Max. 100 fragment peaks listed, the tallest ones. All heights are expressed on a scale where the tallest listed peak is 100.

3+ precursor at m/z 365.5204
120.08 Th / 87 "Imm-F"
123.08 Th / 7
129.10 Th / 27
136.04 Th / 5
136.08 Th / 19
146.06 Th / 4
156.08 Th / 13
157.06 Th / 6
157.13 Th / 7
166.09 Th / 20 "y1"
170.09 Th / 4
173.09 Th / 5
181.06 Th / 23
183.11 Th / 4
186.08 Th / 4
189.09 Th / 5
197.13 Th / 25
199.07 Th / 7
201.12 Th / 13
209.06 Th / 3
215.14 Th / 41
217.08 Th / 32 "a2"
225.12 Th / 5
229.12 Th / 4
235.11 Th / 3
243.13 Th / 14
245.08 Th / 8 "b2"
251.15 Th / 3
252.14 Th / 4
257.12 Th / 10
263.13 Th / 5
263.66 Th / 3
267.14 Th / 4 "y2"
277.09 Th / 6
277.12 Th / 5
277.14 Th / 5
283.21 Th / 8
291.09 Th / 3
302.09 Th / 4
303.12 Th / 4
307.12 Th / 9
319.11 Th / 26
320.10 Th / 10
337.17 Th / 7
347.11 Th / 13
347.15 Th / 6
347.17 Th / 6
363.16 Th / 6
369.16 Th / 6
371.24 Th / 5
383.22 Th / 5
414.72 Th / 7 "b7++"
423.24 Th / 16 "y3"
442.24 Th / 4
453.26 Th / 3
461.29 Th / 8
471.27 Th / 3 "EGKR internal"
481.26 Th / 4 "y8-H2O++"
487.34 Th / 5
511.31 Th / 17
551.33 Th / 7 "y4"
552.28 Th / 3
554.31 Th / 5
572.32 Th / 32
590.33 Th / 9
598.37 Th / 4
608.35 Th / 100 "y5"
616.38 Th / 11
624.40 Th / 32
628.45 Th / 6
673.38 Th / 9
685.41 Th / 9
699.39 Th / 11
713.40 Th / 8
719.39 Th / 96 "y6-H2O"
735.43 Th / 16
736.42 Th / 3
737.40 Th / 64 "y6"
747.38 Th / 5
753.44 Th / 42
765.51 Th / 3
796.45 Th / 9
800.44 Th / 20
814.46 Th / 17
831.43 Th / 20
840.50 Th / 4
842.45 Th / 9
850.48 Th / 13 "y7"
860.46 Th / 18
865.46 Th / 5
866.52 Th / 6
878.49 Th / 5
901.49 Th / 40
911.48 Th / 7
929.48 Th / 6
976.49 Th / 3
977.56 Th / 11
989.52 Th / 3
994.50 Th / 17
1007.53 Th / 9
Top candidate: DEIEGKRTF - 0.99
Elemental formula: C47H75N13O17 | Calculated monoisotopic mass: 1093.5404 Da | Intensity explained: 35% | Cleavages seen: 7 of 8 | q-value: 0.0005 | From protein: Lysine-specific demethylase 2A (KDM2A, Q9Y2K7) | Residues: 30-38 | Neutral mass: 1093.539 Da | Order taken from the database: D1-E2
Likely also present: SERAVRETF, 3+, precursor 365.52. Ions: 552.28 y4 | 699.39 b6 | 878.49 y7 | 929.48 b8 | 1007.53 y8

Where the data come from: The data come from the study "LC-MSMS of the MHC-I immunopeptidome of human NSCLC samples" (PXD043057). Sample origin: Homo sapiens. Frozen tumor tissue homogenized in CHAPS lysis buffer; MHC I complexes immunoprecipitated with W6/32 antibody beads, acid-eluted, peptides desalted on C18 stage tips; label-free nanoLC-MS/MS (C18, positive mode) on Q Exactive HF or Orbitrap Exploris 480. No protease digestion was performed before the peptides were measured.